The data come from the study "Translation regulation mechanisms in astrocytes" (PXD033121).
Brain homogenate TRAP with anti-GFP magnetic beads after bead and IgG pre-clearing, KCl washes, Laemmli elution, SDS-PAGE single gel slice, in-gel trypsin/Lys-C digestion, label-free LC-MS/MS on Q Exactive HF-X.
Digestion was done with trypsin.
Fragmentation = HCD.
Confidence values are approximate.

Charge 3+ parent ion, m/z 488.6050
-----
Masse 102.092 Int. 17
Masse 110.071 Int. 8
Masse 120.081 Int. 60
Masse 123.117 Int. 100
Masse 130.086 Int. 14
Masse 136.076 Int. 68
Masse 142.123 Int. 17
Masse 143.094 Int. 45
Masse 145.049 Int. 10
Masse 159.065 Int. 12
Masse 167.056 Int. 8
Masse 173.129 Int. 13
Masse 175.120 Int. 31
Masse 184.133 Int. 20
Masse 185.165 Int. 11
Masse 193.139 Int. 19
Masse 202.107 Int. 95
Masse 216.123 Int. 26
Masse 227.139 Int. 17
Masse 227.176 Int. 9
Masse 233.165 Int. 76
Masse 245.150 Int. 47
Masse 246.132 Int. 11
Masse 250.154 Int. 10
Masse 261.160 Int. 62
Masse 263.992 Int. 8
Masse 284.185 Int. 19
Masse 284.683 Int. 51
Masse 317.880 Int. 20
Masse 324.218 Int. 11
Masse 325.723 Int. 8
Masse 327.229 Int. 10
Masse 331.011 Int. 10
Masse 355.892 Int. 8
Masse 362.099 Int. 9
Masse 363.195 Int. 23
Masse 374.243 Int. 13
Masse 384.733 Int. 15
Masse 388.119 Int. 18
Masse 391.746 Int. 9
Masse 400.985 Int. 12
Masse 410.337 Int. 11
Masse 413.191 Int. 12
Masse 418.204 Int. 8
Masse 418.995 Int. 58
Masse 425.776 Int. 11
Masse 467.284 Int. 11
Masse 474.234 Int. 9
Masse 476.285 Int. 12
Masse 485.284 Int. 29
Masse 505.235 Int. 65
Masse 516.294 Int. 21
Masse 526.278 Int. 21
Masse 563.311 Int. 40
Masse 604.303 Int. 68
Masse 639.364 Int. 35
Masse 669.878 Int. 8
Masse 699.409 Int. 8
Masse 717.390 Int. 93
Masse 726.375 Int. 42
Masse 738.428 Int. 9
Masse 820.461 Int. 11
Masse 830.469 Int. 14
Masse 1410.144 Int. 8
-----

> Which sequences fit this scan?
1) GHAFILVYSITSR	99%

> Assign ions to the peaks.
| m/z | ion |
|---|---|
| 110.071 | immonium H |
| 120.081 | immonium F |
| 136.076 | immonium Y |
| 175.120 | y1 |
| 363.195 | y3 |
| 374.243 | FIL internal |
| 413.191 | b4 |
| 476.285 | y4 |
| 526.278 | b5 |
| 563.311 | y5 |
| 639.364 | b6 |
| 726.375 | y6 |
| 738.428 | b7 |

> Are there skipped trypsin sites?
There are none.